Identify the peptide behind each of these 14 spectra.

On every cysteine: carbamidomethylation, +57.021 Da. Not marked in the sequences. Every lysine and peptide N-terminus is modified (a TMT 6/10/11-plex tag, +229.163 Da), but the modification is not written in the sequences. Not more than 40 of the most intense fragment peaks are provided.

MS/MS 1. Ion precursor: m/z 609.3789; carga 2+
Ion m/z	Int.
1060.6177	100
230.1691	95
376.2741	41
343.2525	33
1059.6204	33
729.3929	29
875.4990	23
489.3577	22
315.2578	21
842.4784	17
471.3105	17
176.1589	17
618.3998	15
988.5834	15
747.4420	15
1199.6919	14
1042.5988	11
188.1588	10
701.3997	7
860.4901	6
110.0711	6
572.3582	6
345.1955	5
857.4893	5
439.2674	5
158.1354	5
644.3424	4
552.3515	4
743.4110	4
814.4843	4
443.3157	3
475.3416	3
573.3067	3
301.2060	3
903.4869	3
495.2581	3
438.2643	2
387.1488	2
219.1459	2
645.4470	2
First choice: DVEAVVK (very likely)
Modified residues: only the fixed ones
Theoretical neutral mass: 1216.7433 Da
Protein's organism: Nematostella vectensis
Peak annotations: cleaved tag 230.1691; b1 345.1955; y1 376.2741; y2 475.3416; b3 573.3067; b4 644.3424; y4 645.4470; b5 743.4110; a6 814.4843; b6 842.4784

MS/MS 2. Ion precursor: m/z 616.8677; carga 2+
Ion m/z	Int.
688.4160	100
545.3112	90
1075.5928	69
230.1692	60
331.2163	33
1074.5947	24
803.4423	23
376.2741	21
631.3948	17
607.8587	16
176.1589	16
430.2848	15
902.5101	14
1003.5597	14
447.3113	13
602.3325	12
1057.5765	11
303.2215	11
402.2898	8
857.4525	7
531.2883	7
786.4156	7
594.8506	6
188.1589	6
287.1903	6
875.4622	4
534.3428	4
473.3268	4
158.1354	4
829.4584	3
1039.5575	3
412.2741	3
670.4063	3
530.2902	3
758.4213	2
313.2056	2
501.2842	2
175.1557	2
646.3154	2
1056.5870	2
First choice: TVDGPSAK (near certain)
Modified residues: only the fixed ones
Theoretical neutral mass: 1231.7178 Da
Protein's organism: Nematostella vectensis
Peak annotations: cleaved tag 230.1692; a1 303.2215; b1 331.2163; y1 376.2741; a2 402.2898; b2-H2O 412.2741; b2 430.2848; y2 447.3113; y3 534.3428; b3 545.3112; b4 602.3325; precursor-H2O(2+) 607.8587; y4 631.3948; y5-H2O 670.4063; y5 688.4160; a6 758.4213; b6 786.4156; y6 803.4423; a7 829.4584; b7 857.4525; y7 902.5101

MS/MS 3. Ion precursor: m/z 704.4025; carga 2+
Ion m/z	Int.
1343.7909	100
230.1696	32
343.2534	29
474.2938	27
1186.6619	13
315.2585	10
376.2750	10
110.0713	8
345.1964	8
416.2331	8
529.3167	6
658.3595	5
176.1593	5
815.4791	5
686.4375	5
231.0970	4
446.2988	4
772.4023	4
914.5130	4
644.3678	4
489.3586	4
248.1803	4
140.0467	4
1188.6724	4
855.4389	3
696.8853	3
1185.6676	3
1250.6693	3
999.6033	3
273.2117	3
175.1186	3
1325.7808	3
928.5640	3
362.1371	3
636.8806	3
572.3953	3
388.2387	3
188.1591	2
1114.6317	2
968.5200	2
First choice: DAIENM[Oxidation]IK (very likely)
Modified residues: oxidation on M6
Theoretical neutral mass: 1406.7845 Da
Protein's organism: Nematostella vectensis
Peak annotations: cleaved tag 230.1696; b1 345.1964; y1 376.2750; a2 388.2387; b2 416.2331; y2 489.3586; b3 529.3167; y3-CH4SO 572.3953; b4 658.3595; y4-CH4SO 686.4375; b5 772.4023; y5-CH4SO 815.4791; b6-CH4SO 855.4389; y6-CH4SO 928.5640; b7-CH4SO 968.5200; y7-CH4SO 999.6033

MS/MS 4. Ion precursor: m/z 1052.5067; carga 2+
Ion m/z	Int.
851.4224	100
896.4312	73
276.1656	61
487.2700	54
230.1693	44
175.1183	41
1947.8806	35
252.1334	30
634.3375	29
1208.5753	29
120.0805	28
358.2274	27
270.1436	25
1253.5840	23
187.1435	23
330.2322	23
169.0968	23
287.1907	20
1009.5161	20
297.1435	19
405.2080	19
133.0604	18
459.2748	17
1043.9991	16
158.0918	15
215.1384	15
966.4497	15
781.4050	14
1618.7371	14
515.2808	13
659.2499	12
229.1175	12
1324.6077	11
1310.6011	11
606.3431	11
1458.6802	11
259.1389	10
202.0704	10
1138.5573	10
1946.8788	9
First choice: GAEFFDIEDGFLEETR (near certain)
Modified residues: only the fixed ones
Theoretical neutral mass: 2103.0000 Da
Protein's organism: Nematostella vectensis
Peak annotations: immonium F 120.0805; y1-NH3 158.0918; y1 175.1183; DI internal 229.1175; cleaved tag 230.1693; y2-NH3 259.1389; y2 276.1656; b1 287.1907; a2 330.2322; b2 358.2274; y3 405.2080; a3 459.2748; b3 487.2700; a4 606.3431; b4 634.3375; b5 781.4050; y7 851.4224; b6 896.4312; y8 966.4497; b7 1009.5161; precursor-NH3(2+) 1043.9991; b8 1138.5573; y10 1208.5753; b9 1253.5840; b10 1310.6011

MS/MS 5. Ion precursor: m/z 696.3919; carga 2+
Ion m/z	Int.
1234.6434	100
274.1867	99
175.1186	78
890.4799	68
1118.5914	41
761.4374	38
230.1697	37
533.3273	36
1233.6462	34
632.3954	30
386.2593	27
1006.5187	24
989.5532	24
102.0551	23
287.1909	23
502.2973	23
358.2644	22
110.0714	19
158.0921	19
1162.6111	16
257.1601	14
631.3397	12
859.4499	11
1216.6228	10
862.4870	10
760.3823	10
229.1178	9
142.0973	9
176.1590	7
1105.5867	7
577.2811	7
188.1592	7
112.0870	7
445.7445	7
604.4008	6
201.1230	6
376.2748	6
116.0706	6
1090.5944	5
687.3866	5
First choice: GVFVEEVEVR (near certain)
Modified residues: only the fixed ones
Theoretical neutral mass: 1390.7659 Da
Protein's organism: Nematostella vectensis
Peak annotations: immonium E 102.0551; immonium R-NH3 112.0870; y1-NH3 158.0921; y1 175.1186; VE-CO internal 201.1230; VE internal 229.1178; cleaved tag 230.1697; y2-NH3 257.1601; y2 274.1867; b1 287.1909; a2 358.2644; b2 386.2593; y4 502.2973; b3 533.3273; a4 604.4008; y5 631.3397; b4 632.3954; precursor-H2O(2+) 687.3866; y6 760.3823; b5 761.4374; y7 859.4499; a6 862.4870; b6 890.4799; b7 989.5532; y8 1006.5187; a8 1090.5944; y9 1105.5867; b8 1118.5914

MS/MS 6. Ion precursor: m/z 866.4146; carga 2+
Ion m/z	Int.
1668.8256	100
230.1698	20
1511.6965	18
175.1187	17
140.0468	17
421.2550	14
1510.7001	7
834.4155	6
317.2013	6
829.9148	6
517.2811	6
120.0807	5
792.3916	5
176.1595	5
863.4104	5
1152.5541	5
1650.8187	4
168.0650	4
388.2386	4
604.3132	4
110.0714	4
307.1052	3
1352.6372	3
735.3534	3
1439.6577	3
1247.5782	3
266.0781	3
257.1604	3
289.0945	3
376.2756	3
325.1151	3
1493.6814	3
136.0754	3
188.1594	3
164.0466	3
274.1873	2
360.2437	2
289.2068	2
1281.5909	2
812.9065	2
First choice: SAESMQM[Oxidation]SVDFVR (near certain)
Modified residues: oxidation on M7
Theoretical neutral mass: 1730.8170 Da
Protein's organism: Nematostella vectensis
Peak annotations: immonium F 120.0807; y1 175.1187; cleaved tag 230.1698; y2-NH3 257.1604; y2 274.1873; a1 289.2068; b1 317.2013; a2 360.2437; b2 388.2386; y3 421.2550; b3 517.2811; b4 604.3132; b5 735.3534; precursor-CH4SO(2+) 834.4155; b6 863.4104; b10-CH4SO 1247.5782

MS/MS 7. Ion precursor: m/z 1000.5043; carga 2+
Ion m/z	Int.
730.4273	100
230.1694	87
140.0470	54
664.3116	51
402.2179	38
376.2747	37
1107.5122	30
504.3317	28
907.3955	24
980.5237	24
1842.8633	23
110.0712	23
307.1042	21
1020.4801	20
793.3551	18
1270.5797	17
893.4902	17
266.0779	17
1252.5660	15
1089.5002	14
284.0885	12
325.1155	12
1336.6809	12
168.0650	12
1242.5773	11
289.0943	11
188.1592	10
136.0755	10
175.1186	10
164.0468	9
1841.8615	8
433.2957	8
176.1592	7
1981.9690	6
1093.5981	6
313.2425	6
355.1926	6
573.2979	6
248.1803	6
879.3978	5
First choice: GDFDENLSYPEQK (near certain)
Modified residues: only the fixed ones
Theoretical neutral mass: 1998.9940 Da
Protein's organism: Nematostella vectensis
Peak annotations: immonium Y 136.0755; cleaved tag 230.1694; y1 376.2747; b2 402.2179; y2 504.3317; b4 664.3116; y4 730.4273; b5 793.3551; a6 879.3978; y5 893.4902; b6 907.3955; y6 980.5237; b7 1020.4801; b8-H2O 1089.5002; y7 1093.5981; b8 1107.5122; a9 1242.5773; b9-H2O 1252.5660; b9 1270.5797; y9 1336.6809

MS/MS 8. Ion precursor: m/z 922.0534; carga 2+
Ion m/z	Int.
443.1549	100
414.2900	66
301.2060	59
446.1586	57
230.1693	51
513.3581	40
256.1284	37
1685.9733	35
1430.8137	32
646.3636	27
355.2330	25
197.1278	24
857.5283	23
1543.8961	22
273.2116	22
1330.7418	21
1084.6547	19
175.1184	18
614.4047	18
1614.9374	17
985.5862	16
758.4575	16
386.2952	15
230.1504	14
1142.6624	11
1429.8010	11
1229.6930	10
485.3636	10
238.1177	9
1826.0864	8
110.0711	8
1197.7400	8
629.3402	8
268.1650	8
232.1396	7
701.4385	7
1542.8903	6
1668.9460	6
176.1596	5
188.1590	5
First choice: ALVTSGVQVIPVAFGR (near certain)
Modified residues: only the fixed ones
Theoretical neutral mass: 1842.0930 Da
Protein's organism: Nematostella vectensis
Peak annotations: y1 175.1184; PV internal 197.1278; cleaved tag 230.1693; y2 232.1396; PVA internal 268.1650; a1 273.2116; b1 301.2060; a2 386.2952; b2 414.2900; a3 485.3636; b3 513.3581; b4 614.4047; y6-NH3 629.3402; y6 646.3636; b5 701.4385; b6 758.4575; b7 857.5283; b8 985.5862; b9 1084.6547; y11 1142.6624; b10 1197.7400; y12 1229.6930; y13 1330.7418; y14 1429.8010; y15 1542.8903

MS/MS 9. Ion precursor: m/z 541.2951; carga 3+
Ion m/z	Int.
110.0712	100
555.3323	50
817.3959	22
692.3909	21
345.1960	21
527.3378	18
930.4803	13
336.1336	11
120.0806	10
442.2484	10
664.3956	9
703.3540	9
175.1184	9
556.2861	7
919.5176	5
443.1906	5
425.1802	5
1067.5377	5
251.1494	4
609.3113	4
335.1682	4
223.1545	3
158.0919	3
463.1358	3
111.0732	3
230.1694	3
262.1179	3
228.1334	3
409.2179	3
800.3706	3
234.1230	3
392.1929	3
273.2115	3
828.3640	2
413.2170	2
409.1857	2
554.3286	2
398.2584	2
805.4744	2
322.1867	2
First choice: DPLHLNFFSFR (near certain)
Modified residues: only the fixed ones
Theoretical neutral mass: 1620.8616 Da
Peak annotations: immonium H 110.0712; immonium H iso1 111.0732; immonium F 120.0806; y1-NH3 158.0919; y1 175.1184; LH-CO internal 223.1545; LN internal 228.1334; cleaved tag 230.1694; NF-CO internal 234.1230; LH internal 251.1494; NF internal 262.1179; y2 322.1867; b1 345.1960; y3-NH3 392.1929; NFF internal 409.1857; y3 409.2179; b2 442.2484; a3 527.3378; b3 555.3323; y4 556.2861; a4 664.3956; b4 692.3909; y5 703.3540; y6-NH3 800.3706; b5 805.4744; y6 817.3959; b6 919.5176; y7 930.4803; y8 1067.5377

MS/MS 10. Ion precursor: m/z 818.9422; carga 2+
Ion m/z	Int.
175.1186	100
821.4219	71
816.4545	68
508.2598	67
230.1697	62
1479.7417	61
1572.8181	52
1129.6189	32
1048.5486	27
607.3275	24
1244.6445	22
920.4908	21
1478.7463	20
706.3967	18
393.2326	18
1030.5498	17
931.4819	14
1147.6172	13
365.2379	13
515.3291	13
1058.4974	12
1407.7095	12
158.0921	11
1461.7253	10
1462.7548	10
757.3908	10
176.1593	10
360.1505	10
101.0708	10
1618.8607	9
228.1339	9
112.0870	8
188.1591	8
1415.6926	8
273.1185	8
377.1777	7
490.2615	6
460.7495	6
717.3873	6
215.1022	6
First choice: YDVVDVQVISDR (near certain)
Modified residues: only the fixed ones
Theoretical neutral mass: 1635.8671 Da
Protein's organism: Nematostella vectensis
Peak annotations: immonium Q 101.0708; immonium R-NH3 112.0870; y1-NH3 158.0921; y1 175.1186; DV internal 215.1022; VQ internal 228.1339; cleaved tag 230.1697; y2-NH3 273.1185; y3-NH3 360.1505; a1 365.2379; y3 377.1777; b1 393.2326; y4 490.2615; b2 508.2598; b3 607.3275; b4 706.3967; y6 717.3873; y7 816.4545; b5 821.4219; b6 920.4908; y8 931.4819; y9 1030.5498; b7 1048.5486; y10 1129.6189; b8 1147.6172; y11 1244.6445; b11 1462.7548

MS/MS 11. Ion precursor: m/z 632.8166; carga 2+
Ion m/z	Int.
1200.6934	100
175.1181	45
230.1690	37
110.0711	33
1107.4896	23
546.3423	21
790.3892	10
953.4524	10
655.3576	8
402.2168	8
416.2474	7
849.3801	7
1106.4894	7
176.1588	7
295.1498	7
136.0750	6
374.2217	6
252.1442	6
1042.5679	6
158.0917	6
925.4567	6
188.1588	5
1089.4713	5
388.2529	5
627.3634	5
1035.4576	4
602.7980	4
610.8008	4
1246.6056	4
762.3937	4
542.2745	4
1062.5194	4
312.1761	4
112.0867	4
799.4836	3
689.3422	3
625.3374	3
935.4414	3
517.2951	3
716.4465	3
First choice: WTDGTYHR (near certain)
Modified residues: only the fixed ones
Theoretical neutral mass: 1263.6199 Da
Peak annotations: immonium H 110.0711; immonium R-NH3 112.0867; immonium Y 136.0750; y1-NH3 158.0917; y1 175.1181; cleaved tag 230.1690; y2-NH3 295.1498; y2 312.1761; a1 388.2529; b1 416.2474; b2 517.2951; b4 689.3422; a5 762.3937; b5 790.3892; y7 849.3801; a6 925.4567; b6-H2O 935.4414; b6 953.4524

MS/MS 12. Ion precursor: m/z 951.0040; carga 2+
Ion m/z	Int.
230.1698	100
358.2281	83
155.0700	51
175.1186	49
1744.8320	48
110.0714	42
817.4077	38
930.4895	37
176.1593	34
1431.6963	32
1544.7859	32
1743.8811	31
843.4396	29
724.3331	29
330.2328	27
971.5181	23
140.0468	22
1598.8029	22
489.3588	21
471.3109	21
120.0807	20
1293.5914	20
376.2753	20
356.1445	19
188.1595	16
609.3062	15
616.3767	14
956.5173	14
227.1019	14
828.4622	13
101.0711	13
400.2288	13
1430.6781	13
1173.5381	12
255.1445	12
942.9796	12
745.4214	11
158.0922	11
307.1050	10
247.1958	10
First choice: QIGCEIPEEIQSLR (near certain)
Modified residues: only the fixed ones
Theoretical neutral mass: 1899.9927 Da
Protein's organism: Nematostella vectensis
Peak annotations: immonium Q 101.0711; y1-NH3 158.0922; y1 175.1186; cleaved tag 230.1698; a1 330.2328; PEE internal 356.1445; b1 358.2281; b2 471.3109; y5 616.3767; y6 745.4214; b5 817.4077; b6 930.4895; y8 971.5181; y12 1430.6781

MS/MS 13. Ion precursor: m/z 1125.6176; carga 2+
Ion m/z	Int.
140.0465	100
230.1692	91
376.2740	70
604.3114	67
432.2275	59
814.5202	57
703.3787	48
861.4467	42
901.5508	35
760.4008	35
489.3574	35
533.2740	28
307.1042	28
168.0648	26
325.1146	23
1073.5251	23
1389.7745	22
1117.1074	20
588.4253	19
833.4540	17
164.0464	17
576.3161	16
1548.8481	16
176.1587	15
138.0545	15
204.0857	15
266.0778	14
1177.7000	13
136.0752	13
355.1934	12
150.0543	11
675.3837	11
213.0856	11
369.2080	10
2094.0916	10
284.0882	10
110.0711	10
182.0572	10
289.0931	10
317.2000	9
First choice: SDTAVGTPDYISPEVLK (near certain)
Modified residues: only the fixed ones
Theoretical neutral mass: 2249.2197 Da
Protein's organism: Nematostella vectensis
Peak annotations: immonium Y 136.0752; PD internal 213.0856; cleaved tag 230.1692; b1 317.2000; VGTP internal 355.1934; y1 376.2740; b2 432.2275; y2 489.3574; b3 533.2740; a4 576.3161; y3 588.4253; b4 604.3114; a5 675.3837; b5 703.3787; b6 760.4008; y5 814.5202; a7 833.4540; b7 861.4467; y6 901.5508; b9 1073.5251; precursor-NH3(2+) 1117.1074; y8 1177.7000; y10 1389.7745

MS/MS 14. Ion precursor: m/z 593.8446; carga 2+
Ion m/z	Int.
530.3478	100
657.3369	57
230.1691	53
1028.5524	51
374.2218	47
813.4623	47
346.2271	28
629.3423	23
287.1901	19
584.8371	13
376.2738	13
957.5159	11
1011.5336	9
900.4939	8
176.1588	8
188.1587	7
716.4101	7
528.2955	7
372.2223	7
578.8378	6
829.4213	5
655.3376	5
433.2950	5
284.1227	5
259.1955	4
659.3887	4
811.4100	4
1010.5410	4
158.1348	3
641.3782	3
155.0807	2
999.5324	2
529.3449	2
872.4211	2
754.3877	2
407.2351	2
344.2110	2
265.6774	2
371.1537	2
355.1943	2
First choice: GSPGEPGK (near certain)
Modified residues: only the fixed ones
Theoretical neutral mass: 1185.6759 Da
Protein's organism: Nematostella vectensis
Peak annotations: PG internal 155.0807; cleaved tag 230.1691; a1 259.1955; PGE internal 284.1227; b1 287.1901; a2 346.2271; SPGE internal 371.1537; b2 374.2218; y1 376.2738; y6(2+) 407.2351; y2 433.2950; b4 528.2955; y3 530.3478; precursor-H2O(2+) 584.8371; a5 629.3423; y4-H2O 641.3782; b5 657.3369; y4 659.3887; y5 716.4101; b6 754.3877; b7 811.4100; y6 813.4623; y7 900.4939

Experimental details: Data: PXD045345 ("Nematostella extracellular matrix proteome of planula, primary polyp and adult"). The sample was prepared from Nematostella vectensis. enzyme=trypsin. Measurements were performed with Q Exactive as the instrument.